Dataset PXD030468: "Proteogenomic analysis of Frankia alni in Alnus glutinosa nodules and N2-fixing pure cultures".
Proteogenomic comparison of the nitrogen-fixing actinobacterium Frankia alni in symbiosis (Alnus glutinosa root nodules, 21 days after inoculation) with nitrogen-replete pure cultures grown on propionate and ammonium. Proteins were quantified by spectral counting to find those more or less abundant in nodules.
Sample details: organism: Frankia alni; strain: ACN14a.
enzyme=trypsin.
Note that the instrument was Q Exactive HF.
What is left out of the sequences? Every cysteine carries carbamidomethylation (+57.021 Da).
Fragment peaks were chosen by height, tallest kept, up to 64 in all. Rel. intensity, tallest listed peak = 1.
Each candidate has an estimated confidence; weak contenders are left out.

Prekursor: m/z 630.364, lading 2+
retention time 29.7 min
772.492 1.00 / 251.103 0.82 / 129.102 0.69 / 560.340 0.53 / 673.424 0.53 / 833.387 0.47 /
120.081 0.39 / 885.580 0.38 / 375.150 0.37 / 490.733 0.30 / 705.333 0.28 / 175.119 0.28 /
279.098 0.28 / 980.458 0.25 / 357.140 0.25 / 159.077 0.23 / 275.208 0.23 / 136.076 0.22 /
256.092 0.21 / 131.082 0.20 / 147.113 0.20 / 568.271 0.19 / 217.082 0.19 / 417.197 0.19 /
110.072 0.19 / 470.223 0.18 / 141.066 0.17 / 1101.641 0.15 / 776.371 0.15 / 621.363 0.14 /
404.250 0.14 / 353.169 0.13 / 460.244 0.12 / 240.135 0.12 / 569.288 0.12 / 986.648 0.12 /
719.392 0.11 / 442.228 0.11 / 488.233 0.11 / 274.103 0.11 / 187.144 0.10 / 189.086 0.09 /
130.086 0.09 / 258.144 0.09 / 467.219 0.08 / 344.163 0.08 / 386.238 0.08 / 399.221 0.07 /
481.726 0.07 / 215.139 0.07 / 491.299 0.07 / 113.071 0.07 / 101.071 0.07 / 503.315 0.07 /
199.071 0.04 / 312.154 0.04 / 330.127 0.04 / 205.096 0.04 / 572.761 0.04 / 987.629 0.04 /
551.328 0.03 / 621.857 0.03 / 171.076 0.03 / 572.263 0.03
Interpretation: unidentified
Neutral mass: 1258.713 Da